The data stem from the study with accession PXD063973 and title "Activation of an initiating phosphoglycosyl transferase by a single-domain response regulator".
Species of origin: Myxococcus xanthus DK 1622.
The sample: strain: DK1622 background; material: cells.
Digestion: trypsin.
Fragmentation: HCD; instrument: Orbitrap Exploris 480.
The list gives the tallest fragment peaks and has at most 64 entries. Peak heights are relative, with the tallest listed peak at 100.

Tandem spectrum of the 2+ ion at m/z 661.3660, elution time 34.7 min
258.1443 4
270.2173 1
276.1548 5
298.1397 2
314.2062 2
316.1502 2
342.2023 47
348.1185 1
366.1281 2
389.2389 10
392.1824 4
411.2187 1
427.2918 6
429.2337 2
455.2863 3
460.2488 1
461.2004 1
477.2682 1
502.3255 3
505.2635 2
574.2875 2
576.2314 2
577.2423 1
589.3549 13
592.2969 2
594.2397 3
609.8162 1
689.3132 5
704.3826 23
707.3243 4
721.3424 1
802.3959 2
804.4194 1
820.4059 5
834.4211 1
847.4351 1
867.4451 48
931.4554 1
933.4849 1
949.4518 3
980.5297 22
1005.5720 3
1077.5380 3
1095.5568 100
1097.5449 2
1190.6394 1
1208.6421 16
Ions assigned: y2 +EK at 276.1548; y3 +L at 389.2389; y4 +L at 502.3255; y5 +S at 589.3549; y6 +D at 704.3826; y7 +Y at 867.4451; y8 +L at 980.5297; y9 +D at 1095.5568; y10 +L at 1208.6421; b3 +LLD at 342.2023; b4 +L at 455.2863; b7 +YDS at 820.4059; b8 +L at 933.4849; y2-H2O at 258.1443; y9-H2O at 1077.5380; y10-H2O at 1190.6394; b7-H2O at 802.3959; a3 at 314.2062; a4 at 427.2918; internal DSL-H2O at 298.1397; internal DSL at 316.1502; internal YDS-H2O at 348.1185; internal YDS at 366.1281; internal DLY at 392.1824; internal DSLL at 429.2337; internal LDLY at 505.2635
Peptide: LLDLYDSLLEK (near certain, 99%)
Modified residues: none; Monoisotopic mass: 1320.7177 Da; Explained intensity: 89%; Bonds covered: 9 of 10; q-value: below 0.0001; Species: Myxococcus xanthus; Residues the ladder does not order: E10-K11